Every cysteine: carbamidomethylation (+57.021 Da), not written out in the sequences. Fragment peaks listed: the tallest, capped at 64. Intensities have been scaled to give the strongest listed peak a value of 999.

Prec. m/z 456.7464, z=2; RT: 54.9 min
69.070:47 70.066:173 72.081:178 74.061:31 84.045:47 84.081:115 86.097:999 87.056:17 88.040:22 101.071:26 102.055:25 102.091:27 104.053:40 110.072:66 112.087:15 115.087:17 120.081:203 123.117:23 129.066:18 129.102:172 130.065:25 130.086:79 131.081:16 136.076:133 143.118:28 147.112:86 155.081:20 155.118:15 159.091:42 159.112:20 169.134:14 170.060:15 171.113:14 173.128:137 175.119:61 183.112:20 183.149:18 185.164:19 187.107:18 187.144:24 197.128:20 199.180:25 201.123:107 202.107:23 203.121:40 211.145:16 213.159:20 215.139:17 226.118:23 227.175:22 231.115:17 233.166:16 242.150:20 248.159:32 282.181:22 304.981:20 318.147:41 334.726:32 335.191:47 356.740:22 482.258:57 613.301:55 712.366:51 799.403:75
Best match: ISVMFSTK
Reliability: 99%
Chemical formula: C41H69N9O12S
Bonds covered: 7 of 7
Neutral mass: 911.478 Da
Residues the ladder does not order: none
Matched peaks:
147.11: y1
248.16: y2
335.19: y3
482.26: y4
613.30: y5
712.37: y6
799.40: y7
201.12: b2
129.10: y1-H2O
130.09: y1-NH3
183.11: b2-H2O
282.18: b3-H2O
173.13: a2
159.11: int(SV-CO)
187.11: int(SV)
203.12: int(VM-CO)
231.12: int(VM)
318.15: int(SVM)
72.08: V immonium
74.06: T immonium
84.08: K-NH3 immonium
86.10: L/I immonium
104.05: M immonium
120.08: F immonium

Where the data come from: Protease for the digest: trypsin. Instrument: Q Exactive HF-X (fragmentation by HCD).